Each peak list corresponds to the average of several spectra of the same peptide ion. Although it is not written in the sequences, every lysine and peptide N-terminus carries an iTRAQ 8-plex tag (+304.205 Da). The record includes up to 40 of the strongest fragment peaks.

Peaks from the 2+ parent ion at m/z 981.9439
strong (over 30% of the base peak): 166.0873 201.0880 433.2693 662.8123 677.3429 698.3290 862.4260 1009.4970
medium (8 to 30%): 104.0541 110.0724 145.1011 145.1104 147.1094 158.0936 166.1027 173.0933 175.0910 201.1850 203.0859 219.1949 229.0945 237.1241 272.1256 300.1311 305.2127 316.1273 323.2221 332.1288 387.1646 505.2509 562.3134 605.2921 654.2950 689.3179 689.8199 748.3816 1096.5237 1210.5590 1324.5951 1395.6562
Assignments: 166.09 is y1; 237.12 is y2; 433.27 is b1; 562.31 is b2; 677.34 is b3; 748.38 is b4; 862.43 is b5; 1009.50 is b6; 1096.52 is b7; 1210.56 is b8; 1324.60 is b9; 1395.66 is b10; 272.13 is AEA internal; 300.13 is NNA internal; 316.13 is SNN internal; 332.13 is MAE internal; 387.16 is SNNA internal; 104.05 is Imm-M; 305.21 is tag ion
Hits:
  QEDANFSNNAMAEAF - secure
Modified residues: only the fixed ones
Chemical formula: C76[13C]7H123N22[15N]O30S
Bonds covered: 12 of 14
Protein match: Small ribosomal subunit protein bS1 (rpsA, P0AG67)
Location: 537-551

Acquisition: The sample analysed here came from Escherichia coli. Ions fragmented via HCD.